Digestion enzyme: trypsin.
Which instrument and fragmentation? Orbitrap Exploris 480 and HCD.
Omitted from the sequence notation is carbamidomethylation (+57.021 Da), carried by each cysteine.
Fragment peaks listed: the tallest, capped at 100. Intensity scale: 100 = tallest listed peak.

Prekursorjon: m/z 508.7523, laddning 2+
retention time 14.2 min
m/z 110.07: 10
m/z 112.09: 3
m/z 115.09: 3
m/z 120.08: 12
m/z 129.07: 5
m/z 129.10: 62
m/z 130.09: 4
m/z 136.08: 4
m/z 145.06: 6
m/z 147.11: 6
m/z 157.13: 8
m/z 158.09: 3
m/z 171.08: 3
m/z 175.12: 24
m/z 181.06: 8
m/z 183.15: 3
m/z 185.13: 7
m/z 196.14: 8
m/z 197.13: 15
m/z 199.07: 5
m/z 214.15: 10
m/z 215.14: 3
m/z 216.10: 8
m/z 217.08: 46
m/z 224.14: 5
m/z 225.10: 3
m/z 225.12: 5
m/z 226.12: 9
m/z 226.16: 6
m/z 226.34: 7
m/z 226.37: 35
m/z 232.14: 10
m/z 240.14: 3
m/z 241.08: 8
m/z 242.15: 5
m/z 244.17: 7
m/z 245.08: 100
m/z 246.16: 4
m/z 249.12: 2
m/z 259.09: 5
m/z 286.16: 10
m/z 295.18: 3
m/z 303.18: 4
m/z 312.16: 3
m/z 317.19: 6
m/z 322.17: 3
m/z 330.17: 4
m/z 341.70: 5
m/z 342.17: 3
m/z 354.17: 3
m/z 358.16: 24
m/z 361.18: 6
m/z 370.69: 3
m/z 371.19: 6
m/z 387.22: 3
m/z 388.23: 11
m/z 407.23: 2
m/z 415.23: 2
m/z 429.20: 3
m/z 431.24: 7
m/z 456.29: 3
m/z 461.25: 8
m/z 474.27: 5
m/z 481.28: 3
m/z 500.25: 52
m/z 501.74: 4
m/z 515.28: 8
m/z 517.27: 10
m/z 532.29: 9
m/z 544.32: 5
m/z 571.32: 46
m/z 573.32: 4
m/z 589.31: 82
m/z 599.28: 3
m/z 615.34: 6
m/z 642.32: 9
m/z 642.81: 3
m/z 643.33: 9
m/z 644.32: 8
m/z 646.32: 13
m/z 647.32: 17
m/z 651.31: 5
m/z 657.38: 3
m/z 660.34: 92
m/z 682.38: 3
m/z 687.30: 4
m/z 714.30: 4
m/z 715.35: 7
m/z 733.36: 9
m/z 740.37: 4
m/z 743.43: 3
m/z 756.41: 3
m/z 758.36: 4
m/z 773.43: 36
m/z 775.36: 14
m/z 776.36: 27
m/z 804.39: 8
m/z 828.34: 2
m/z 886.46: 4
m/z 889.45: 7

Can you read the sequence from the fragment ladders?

The precursor sits at m/z 508.7523 with charge 2+, so the neutral mass is 1015.490 Da.

y series read C-terminus first; origin at water plus a proton (19.018):
y1 175.12: +156.10 = R
y2 246.16: +71.04 = A
y3 317.19: +71.03 = A
y4 388.23: +71.04 = A
y5 517.27: +129.04 = E
y6 646.32: +129.05 = E
y7 775.36: +129.04 = E
Gap between the last y ion and the whole peptide (MH+): 241.14 = a mass that would fit L/I + Q

b ladder, read from the N-terminal end, beginning with a proton (1.007):
b2 242.15: +241.14 = a mass that would fit L/I + Q
b3 371.19: +129.04 = E

Putting the steps together: {241.14}EEEAAAR. This is not a full sequence.

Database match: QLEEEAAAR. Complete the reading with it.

241.14: QL, 241.143 by calculation
Peptide mass: 1015.493 Da (calculated).

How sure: 99%
Interpreted peaks: 112.09 = Imm-R-17, 158.09 = y(1)-17, 175.12 = y(1), 214.15 = a(2), 224.14 = b(2)-18, 225.12 = b(2)-17, 242.15 = b(2), 246.16 = y(2), 317.19 = y(3), 354.17 = b(3)-17, 371.19 = b(3), 388.23 = y(4), 500.25 = y(5)-17, 517.27 = y(5), 646.32 = y(6), 775.36 = y(7)